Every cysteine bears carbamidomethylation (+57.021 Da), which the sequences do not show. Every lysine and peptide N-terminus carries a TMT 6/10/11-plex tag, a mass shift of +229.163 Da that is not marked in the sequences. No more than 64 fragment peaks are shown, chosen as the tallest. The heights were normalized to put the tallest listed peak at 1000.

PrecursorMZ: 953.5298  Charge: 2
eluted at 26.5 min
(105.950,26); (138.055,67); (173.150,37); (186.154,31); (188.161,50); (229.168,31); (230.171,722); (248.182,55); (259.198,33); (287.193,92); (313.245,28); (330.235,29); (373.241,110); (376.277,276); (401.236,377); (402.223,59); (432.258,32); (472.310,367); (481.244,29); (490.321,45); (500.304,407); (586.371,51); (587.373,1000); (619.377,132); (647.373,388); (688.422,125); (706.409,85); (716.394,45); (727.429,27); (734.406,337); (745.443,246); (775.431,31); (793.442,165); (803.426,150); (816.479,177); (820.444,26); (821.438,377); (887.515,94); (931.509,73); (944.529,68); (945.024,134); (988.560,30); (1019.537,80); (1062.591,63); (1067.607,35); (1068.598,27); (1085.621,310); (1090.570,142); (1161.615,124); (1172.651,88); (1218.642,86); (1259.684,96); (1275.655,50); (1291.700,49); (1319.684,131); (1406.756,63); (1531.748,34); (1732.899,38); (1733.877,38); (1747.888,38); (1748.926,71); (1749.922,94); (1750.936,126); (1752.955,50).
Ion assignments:
* 376.277 = y_1 +K
* 490.321 = y_2 +N
* 587.373 = y_3 +P
* 688.422 = y_4 +T
* 745.443 = y_5 +G
* 816.479 = y_6 +A
* 887.515 = y_7 +A
* 988.560 = y_8 +T
* 1085.621 = y_9 +P
* 1172.651 = y_10 +S
* 1259.684 = y_11 +S
* 1406.756 = y_12 +F
* 287.193 = b_1 +G
* 401.236 = b_2 +N
* 500.304 = b_3 +V
* 647.373 = b_4 +F
* 734.406 = b_5 +S
* 821.438 = b_6 +S
* 1019.537 = b_8 +PT
* 1090.570 = b_9 +A
* 1161.615 = b_10 +A
* 1218.642 = b_11 +G
* 1319.684 = b_12 +T
* 727.429 = y_5-H2O
* 1067.607 = y_9-H2O
* 1068.598 = y_9-NH3
* 716.394 = b_5-H2O
* 803.426 = b_6-H2O
* 259.198 = a_1
* 373.241 = a_2
* 472.310 = a_3
* 619.377 = a_4
* 706.409 = a_5
* 793.442 = a_6
* 944.529 = parent-H2O++
* 945.024 = parent-NH3++
* 230.171 = intact tag
Sequence: GNVFSSPTAAGTPNK (99%)
PTMs: only the fixed ones | Formula: C78[13C]8H138N20[15N]2O26 | Precursor mass error: +4.7 ppm | Explained intensity: 85% | Protein match: Caldesmon (CALD1, Q05682) | Residues whose order the peaks leave open: none

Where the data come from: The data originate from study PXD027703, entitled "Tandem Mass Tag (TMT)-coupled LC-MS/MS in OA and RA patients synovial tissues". Organism(s): Homo sapiens. Experimental condition: run type: fraction series; material: synovial tissue; mixed groups: rheumatoid arthritis pools and osteoarthritis pools; extract: high pH reversed-phase peptide fraction. Enzymatic digestion was performed using trypsin. Spectra from Q Exactive, fragmentation method HCD.